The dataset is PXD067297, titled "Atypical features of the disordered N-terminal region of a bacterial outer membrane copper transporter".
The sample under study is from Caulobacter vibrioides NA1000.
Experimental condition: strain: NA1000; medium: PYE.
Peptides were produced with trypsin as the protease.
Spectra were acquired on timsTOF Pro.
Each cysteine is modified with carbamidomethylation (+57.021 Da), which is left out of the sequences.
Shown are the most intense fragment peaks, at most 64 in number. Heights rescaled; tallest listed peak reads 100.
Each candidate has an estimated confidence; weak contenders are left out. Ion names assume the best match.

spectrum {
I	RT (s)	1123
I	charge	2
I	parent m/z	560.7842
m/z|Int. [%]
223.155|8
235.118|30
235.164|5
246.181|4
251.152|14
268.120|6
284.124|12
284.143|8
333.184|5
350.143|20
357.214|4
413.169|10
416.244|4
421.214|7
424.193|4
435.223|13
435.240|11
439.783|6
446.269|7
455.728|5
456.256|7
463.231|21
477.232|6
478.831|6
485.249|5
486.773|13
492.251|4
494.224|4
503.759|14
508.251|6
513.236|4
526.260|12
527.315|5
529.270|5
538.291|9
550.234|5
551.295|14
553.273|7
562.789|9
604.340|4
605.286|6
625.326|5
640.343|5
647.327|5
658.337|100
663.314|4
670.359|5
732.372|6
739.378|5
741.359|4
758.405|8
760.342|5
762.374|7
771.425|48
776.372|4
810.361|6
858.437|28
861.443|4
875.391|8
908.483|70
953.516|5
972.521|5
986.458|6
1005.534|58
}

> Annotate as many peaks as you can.
int HI-CO 223.16; int PH 235.12; y_2 246.18; int HI 251.15; int PAD 284.12; b_3 350.14; y_3-H2O 357.21; int PADE 413.17; b_4 463.23; y_6 658.34; y_7 771.43; b_8 875.39; y_8 908.48; y_9 1005.53

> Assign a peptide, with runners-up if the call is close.
1. DPHIPADEVK (prob. 0.99)

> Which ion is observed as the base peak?
m/z 658.337 is assigned as y_6, that is, the last 6 residues (PADEVK), charge 1+.

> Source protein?
Carboxymethylenebutenolidase (CCNA_00511, A0A0H3C611), residues 165 to 174.

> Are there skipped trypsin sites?
No.

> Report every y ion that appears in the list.
y2, y6, y7, y8 and y9.